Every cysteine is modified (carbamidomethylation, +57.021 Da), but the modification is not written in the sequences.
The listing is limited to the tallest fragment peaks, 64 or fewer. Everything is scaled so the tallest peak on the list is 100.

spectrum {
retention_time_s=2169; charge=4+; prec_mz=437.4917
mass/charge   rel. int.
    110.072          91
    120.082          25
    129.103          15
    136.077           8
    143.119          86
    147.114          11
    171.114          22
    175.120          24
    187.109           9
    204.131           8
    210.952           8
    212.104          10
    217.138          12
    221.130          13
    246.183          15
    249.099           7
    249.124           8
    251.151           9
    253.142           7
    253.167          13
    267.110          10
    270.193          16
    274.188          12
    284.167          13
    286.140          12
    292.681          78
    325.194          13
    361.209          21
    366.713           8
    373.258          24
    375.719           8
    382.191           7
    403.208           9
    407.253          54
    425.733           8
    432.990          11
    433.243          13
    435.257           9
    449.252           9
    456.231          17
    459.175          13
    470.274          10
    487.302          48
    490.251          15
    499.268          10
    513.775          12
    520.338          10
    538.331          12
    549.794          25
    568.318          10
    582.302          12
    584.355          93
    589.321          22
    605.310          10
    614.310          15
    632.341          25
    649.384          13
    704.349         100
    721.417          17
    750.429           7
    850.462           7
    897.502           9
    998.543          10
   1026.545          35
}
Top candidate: LRHLETFEHPNVVR
Probability: 99%
Mods: none
Elemental formula: C78H123N25O21
Error: +2.9 ppm
Share of listed intensity explained: 66%
From protein: Cyclin-dependent kinase 6 (CDK6, Q00534)
Residues: 65-78
Species: Homo sapiens
Precursor neutral mass: 1745.938 Da
Order not shown by the fragments: L1-R2
Peak annotations: 110.072 [immonium H], 120.082 [immonium F], 175.120 [y1+], 204.131 [b3++], 212.104 [PN internal], 221.130 [TF-CO internal], 249.099 [EH-H2O internal], 249.124 [TF internal], 251.151 [HL internal], 253.167 [b2-NH3+], 267.110 [EH internal], 270.193 [b2+], 274.188 [y2+], 284.167 [y5-NH3++], 292.681 [y5++], 325.194 [b5++], 361.209 [y6++], 366.713 [b6-H2O++], 373.258 [y3+], 375.719 [b6++], 407.253 [b3+], 425.733 [y7++], 432.990 [precursor-H2O++++], 433.243 [precursor-NH3++++], 449.252 [b7++], 470.274 [y4-NH3+], 487.302 [y4+], 499.268 [y8++], 513.775 [b8++], 520.338 [b4+], 549.794 [y9++], 582.302 [b9++], 584.355 [y5+], 605.310 [y10-H2O++], 614.310 [y10++], 649.384 [b5+], 721.417 [y6+], 750.429 [b6+], 850.462 [y7+], 897.502 [b7+], 998.543 [a8+], 1026.545 [b8+]

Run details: Biological source: Homo sapiens. How were the ions fragmented? By HCD.